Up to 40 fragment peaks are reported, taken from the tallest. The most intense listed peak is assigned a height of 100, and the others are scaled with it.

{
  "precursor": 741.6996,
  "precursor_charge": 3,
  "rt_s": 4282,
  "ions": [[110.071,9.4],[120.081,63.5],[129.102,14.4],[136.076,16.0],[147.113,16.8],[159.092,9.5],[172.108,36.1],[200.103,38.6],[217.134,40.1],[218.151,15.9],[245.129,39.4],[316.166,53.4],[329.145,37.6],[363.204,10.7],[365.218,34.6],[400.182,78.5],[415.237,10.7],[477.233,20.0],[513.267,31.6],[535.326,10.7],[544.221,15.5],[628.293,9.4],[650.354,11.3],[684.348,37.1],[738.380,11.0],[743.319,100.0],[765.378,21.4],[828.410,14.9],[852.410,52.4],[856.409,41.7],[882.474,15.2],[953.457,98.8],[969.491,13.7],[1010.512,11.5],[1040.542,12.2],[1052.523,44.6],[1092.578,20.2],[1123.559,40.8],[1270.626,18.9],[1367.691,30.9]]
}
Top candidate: (+57.02)-AAEAIDDIPFAVTSDDAVFAK
Certainty: favoured
Next best: nothing close
Observed mass: 2222.077 Da
Fragment assignments: F immonium 120.081, y1-H2O+ 129.102, y1+ 147.113, a2+ 172.108, b2+ 200.103, PF-CO internal 217.134, y2+ 218.151, PF internal 245.129, PFA internal 316.166, b3+ 329.145, y3+ 365.218, b4+ 400.182, PFAV internal 415.237, y9++ 477.233, b5+ 513.267, y5+ 535.326, b6+ 628.293, y6+ 650.354, y13++ 684.348, b7+ 743.319, y7+ 765.378, a8+ 828.410, y8+ 852.410, b8+ 856.409, b9+ 953.457, y10+ 1052.523, y11+ 1123.559, b12+ 1270.626, y13+ 1367.691

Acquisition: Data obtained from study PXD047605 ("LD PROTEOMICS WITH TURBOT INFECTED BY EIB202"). Source species: Scophthalmus maximus. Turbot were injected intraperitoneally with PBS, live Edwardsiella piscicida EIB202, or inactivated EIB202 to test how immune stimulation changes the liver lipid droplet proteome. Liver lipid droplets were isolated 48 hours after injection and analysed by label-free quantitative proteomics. The proteins had been digested by trypsin. The fragmentation method was HCD, and the measurements were made on Q Exactive HF.